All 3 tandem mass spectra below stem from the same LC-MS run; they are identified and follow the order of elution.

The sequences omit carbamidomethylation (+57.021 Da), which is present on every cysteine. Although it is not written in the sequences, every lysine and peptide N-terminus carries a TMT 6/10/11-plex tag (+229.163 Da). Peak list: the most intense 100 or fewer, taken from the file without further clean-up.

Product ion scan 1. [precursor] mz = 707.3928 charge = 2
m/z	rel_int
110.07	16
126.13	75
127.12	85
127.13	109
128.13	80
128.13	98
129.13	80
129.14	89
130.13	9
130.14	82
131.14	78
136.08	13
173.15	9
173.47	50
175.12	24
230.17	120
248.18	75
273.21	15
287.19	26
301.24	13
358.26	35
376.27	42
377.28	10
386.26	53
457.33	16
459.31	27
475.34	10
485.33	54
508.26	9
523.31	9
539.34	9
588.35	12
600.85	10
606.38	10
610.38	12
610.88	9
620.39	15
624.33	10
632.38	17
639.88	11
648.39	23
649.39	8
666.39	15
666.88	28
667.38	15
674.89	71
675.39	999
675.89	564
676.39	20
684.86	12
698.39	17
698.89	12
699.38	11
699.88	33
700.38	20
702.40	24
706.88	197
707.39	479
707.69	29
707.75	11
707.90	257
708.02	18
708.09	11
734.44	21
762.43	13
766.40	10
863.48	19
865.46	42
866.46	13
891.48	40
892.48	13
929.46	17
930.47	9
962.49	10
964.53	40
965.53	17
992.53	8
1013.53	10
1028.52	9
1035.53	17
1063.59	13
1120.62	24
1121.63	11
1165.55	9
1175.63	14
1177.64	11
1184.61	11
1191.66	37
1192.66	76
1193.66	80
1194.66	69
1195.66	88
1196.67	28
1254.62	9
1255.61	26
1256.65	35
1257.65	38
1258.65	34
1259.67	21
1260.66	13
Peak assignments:
y1	376.27
y2	523.31
y4	766.40
y5	929.46
y6	1028.52
b1	287.19
b2	386.26
b3	485.33
b4	648.39
b5	762.43
b6	891.48
y2-CH4SO	459.31
y3-CH4SO	588.35
y4-CH4SO	702.40
y5-CH4SO	865.46
y6-CH4SO	964.53
a2	358.26
a3	457.33
a4	620.39
a5	734.44
a6	863.48
prec-CH4SO++	675.39
prec++	707.39
imm(Y)	136.08
intact tag	230.17
tag reporter	126.13
tag reporter	127.12
tag reporter	127.13
tag reporter	128.13
tag reporter	128.13
tag reporter	129.13
tag reporter	129.14
tag reporter	130.13
tag reporter	130.14
tag reporter	131.14
y1 isotope	377.28
b4 isotope	649.39
prec-CH4SO++ isotope	675.89
prec-CH4SO++ 2nd isotope	676.39
prec++ isotope	707.90
y5-CH4SO isotope	866.46
b6 isotope	892.48
y5 isotope	930.47
y6-CH4SO isotope	965.53
Proposed peptide: GVVYNEM(+15.99)K
Certainty: probable
Chemical formula: C57[13C]8H106N12[15N]2O18S
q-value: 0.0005
Protein match: Presequence protease, mitochondrial (CTHT_0066280, G0SGG8)

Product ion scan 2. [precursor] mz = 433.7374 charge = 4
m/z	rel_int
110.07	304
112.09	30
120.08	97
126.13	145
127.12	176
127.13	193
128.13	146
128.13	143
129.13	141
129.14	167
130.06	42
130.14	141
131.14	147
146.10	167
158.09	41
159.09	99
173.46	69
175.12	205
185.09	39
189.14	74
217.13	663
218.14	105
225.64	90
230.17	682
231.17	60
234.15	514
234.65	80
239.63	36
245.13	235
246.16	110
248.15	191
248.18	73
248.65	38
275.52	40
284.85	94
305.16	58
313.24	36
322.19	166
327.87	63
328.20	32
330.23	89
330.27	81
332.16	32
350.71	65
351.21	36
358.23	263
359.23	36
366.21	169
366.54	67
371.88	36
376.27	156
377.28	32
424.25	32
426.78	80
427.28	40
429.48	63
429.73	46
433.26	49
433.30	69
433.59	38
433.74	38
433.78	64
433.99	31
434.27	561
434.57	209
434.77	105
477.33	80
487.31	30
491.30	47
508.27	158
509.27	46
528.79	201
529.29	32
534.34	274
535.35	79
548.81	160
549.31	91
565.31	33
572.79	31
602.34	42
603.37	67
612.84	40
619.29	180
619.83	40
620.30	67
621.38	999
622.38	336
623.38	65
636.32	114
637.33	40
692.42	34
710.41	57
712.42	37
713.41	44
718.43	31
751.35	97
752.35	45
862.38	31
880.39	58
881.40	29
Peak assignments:
y1	175.12
y2	322.19
y3	508.27
y4	636.32
y5	751.35
y6	880.39
b1	358.23
b2++	248.15
b3++	426.78
b3+++	284.85
b4++	491.30
b4+++	327.87
b5++	548.81
b5+++	366.21
b6++	612.84
y1-NH3	158.09
y2-NH3	305.16
y4-NH3	619.29
y6-H2O	862.38
b2-NH3++	239.63
a1	330.23
prec-NH3++++	429.48
prec++++	433.74
internal KED	602.34
imm(H)	110.07
imm(R-NH3)	112.09
imm(F)	120.08
imm(W)	159.09
intact tag	230.17
tag reporter	126.13
tag reporter	127.12
tag reporter	127.13
tag reporter	128.13
tag reporter	128.13
tag reporter	129.13
tag reporter	129.14
tag reporter	130.14
tag reporter	131.14
intact tag isotope	231.17
b2++ isotope	248.65
b4+++ isotope	328.20
b1 isotope	359.23
b5+++ isotope	366.54
b3++ isotope	427.28
prec-NH3++++ isotope	429.73
prec++++ isotope	433.99
y3 isotope	509.27
b5++ isotope	549.31
y4-NH3 isotope	620.30
y4 isotope	637.33
y5 isotope	752.35
y6 isotope	881.40
Proposed peptide: QHKEDQWFR
Certainty: secure
Chemical formula: C73[13C]8H120N20[15N]2O20
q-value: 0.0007
Protein match: C2H2-type domain-containing protein (CTHT_0054450, G0SBQ9)

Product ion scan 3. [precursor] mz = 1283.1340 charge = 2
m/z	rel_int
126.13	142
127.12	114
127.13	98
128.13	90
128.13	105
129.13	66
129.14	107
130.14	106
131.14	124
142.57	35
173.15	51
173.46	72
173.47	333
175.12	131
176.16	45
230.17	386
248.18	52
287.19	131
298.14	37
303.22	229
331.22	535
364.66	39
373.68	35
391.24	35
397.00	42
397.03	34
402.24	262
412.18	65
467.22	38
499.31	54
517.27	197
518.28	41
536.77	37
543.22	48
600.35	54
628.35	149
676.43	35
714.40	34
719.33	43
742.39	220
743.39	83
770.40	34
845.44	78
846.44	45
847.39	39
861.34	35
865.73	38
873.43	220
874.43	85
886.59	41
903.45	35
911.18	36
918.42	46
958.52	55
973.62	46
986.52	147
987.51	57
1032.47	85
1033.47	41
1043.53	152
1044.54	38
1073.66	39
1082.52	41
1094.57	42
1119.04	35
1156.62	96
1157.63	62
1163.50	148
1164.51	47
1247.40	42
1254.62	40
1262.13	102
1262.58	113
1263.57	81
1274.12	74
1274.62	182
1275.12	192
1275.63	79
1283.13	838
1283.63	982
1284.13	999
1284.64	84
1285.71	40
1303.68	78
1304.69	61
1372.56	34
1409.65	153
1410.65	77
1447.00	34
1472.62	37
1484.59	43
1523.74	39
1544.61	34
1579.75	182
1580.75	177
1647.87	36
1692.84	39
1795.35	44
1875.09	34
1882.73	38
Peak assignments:
y1	175.12
y3	402.24
y4	517.27
y6	719.33
y7	847.39
y8	918.42
y9	1032.47
y10	1163.50
y11	1262.58
y12	1409.65
y14	1579.75
y15	1692.84
b1	331.22
b3	499.31
b4	628.35
b5	742.39
b6	873.43
b7	986.52
b8	1043.53
b9	1156.62
b10	1303.68
y16-H2O++	903.45
a1	303.22
a4	600.35
a5	714.40
a6	845.44
a7	958.52
prec-H2O++	1274.12
prec-NH3++	1274.62
prec++	1283.13
internal PAE	298.14
internal PAEN	412.18
internal PAENM	543.22
intact tag	230.17
tag reporter	126.13
tag reporter	127.12
tag reporter	127.13
tag reporter	128.13
tag reporter	128.13
tag reporter	129.13
tag reporter	129.14
tag reporter	130.14
tag reporter	131.14
y4 isotope	518.28
b5 isotope	743.39
a6 isotope	846.44
b6 isotope	874.43
b7 isotope	987.51
b8 isotope	1044.54
b9 isotope	1157.63
y10 isotope	1164.51
y11 isotope	1263.57
prec-NH3++ isotope	1275.12
prec-NH3++ 2nd isotope	1275.63
prec++ isotope	1283.63
prec++ 2nd isotope	1284.13
prec++ 3rd isotope	1284.64
b10 isotope	1304.69
y12 isotope	1410.65
y14 isotope	1580.75
Proposed peptide: TPAENMIGLFVMNAQSDDQVR
Certainty: secure
Chemical formula: C106[13C]4H178N29[15N]O36S2
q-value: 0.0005
Protein match: DUF2433 domain-containing protein (CTHT_0043510, G0S8V0)

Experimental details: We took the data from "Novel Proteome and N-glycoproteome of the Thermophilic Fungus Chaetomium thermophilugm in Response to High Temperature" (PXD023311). organism=Thermochaetoides thermophila. Sample details: strain: CGMCC 3.17990; material: mycelium; medium: CCM medium; time: 3 days growth; temperature: 30, 50 and 55 °C mixed in one TMT set; fraction: 5. The enzyme used for digestion was trypsin. The peptide ions were fragmented by HCD; the mass spectrometer was Q Exactive Plus.